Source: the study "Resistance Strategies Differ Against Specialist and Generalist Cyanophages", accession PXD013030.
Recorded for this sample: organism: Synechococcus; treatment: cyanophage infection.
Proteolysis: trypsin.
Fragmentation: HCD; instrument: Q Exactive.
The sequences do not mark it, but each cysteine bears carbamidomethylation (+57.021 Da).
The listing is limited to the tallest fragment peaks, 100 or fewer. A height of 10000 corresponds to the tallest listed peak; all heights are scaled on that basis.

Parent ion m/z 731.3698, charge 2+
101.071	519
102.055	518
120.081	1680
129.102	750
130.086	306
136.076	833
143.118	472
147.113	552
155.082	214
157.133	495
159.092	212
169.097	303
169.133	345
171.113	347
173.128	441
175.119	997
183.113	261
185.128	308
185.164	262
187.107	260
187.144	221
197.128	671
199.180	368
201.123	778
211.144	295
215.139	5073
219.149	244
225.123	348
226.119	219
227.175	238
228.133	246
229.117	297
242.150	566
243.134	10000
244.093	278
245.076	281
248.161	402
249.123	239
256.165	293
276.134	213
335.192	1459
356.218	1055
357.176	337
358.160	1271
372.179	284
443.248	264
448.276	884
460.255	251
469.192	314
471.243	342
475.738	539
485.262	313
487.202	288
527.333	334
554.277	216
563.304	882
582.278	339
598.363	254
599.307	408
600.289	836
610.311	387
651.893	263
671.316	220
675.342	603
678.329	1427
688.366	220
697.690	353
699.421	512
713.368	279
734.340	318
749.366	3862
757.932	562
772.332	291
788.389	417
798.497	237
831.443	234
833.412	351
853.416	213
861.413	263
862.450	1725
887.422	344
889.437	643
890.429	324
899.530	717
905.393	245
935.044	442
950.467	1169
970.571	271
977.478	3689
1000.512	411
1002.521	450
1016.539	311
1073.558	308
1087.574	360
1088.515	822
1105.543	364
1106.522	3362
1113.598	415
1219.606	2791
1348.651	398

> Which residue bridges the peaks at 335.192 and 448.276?
The distance between the peaks is 113.084, which fits the residue mass of leucine or isoleucine (L/I), 113.084.

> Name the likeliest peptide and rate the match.
LEIQ(+0.98)DIADDISTK 0.99

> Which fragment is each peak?
* 243.134 = b2
* 215.139 = a2
* 749.366 = y7
* 977.478 = y9
* 1106.522 = y10
* 1219.606 = y11
* 862.450 = y8
* 335.192 = y3
* 678.329 = y6
* 358.160 = IQ(+0.98)D internal
* 356.218 = b3
* 448.276 = y4
* 563.304 = y5
* 600.289 = b5
* 1088.515 = y10-H2O
* 201.123 = IS internal
* 129.102 = y1-H2O
* 147.113 = y1
* 102.055 = E immonium
* 157.133 = IA-CO internal
* 173.128 = IS-CO internal
* 248.161 = y2
* 1348.651 = y12
* 610.311 = y11 2+
* 225.123 = b2-H2O
* 471.243 = IQ(+0.98)DI internal
* 582.278 = b5-H2O
* 485.262 = b4
* 185.128 = IA internal
* 130.086 = y1-NH3
* 229.117 = DI internal
* 487.202 = EIQ(+0.98)D internal
* 372.179 = EIQ(+0.98) internal
* 245.076 = Q(+0.98)D internal
* 713.368 = b6
* 183.113 = IS-H2O internal

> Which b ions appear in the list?
b2, b3, b4, b5 and b6.

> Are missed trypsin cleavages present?
No site was missed.

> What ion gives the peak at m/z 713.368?
mz=713.368; ion=b6; description=the first 6 residues (LEIQDI), charge 1+